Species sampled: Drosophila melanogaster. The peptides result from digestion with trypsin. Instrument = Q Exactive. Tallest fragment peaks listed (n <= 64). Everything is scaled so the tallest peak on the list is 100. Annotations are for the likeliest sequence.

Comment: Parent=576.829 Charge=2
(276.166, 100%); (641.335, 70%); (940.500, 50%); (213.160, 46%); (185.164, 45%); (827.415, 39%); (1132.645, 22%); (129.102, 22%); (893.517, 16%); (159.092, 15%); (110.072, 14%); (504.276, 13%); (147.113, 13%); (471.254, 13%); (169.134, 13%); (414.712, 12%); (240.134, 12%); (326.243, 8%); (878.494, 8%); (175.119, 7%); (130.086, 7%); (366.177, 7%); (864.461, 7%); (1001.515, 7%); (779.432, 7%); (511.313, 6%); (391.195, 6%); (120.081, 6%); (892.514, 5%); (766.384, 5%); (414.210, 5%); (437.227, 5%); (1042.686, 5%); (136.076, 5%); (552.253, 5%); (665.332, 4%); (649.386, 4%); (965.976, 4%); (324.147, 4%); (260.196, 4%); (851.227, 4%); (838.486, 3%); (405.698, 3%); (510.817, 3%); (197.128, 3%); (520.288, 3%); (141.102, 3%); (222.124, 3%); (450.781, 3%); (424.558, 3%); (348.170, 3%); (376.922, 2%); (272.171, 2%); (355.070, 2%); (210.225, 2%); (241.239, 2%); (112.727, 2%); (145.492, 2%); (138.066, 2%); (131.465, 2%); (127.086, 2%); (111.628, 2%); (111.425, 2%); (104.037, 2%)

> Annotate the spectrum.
{"y1+": 175.119, "y2+": 276.166, "y3+": 391.195, "y4+": 504.276, "y5+": 641.335, "y6+": 827.415, "y6++": 414.210, "y7+": 940.500, "y8++": 520.288, "b2+": 213.160, "b3+": 326.243, "b5+": 649.386, "y6-NH3++": 405.698, "a2+": 185.164, "int WH": 324.147, "int HLD": 366.177, "int LWH": 437.227, "int WHLD": 552.253, "immonium H": 110.072, "immonium W": 159.092}

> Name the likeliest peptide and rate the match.
IVLWHLDTR [confident]

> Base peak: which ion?
The peak at m/z 276.166 is the ion y2+, which here means the last 2 residues (TR), charge 1+.

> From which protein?
Dynein axonemal heavy chain 7 (Dhc36C, A0A6H2EJG3), residues 2120 to 2128.

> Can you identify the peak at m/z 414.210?
The identity of the m/z 414.210 peak is y6++: the last 6 residues (WHLDTR), charge 2+.

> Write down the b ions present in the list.
b2, b3 and b5.